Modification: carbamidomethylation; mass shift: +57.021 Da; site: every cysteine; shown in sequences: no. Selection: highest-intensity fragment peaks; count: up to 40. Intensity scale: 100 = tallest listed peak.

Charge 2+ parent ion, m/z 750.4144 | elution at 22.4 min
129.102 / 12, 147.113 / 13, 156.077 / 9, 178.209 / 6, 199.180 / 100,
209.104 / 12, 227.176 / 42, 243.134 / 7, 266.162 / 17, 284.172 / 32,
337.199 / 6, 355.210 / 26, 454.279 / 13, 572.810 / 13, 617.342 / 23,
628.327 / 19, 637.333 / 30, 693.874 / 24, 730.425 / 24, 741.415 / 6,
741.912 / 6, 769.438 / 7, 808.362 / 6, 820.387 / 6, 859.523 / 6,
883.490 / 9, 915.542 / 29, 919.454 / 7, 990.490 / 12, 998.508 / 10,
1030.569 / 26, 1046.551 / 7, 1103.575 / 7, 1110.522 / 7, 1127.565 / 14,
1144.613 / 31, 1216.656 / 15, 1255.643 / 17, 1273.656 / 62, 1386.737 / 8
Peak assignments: 147.113 is y1; 284.172 is y2; 355.210 is y3; 454.279 is y4; 617.342 is y5; 730.425 is y6; 915.542 is y8; 1030.569 is y9; 1144.613 is y10; 572.810 is y10++; 1273.656 is y11; 637.333 is y11++; 1386.737 is y12; 693.874 is y12++; 227.176 is b2; 883.490 is b8; 1046.551 is b9; 1216.656 is b11; 129.102 is y1-H2O; 266.162 is y2-H2O; 337.199 is y3-H2O; 1255.643 is y11-H2O; 628.327 is y11-H2O++; 199.180 is a2; 741.415 is parent-H2O++; 209.104 is int(AH); 243.134 is int(IE); 741.912 is parent-H2O++ isotope
Sequence: IIENDGKLYVAHK
Confidence: secure, 99%
Mods: none; Elemental formula: C68H110N18O20; Monoisotopic mass: 1498.8144 Da; Bonds covered: 11 of 12; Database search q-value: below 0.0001; Species: Flavobacterium johnsoniae; Observed mass: 1498.814 Da; Order not shown by the fragments: G6-K7

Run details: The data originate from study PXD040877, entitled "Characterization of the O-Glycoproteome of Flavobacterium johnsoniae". Sample source (organism): Flavobacterium johnsoniae UW101. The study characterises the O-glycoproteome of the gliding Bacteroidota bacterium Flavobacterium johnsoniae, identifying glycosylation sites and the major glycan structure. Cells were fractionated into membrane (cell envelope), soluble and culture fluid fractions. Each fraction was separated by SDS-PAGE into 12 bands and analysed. Digestion was done with trypsin. Analysis was carried out on Orbitrap Fusion Lumos.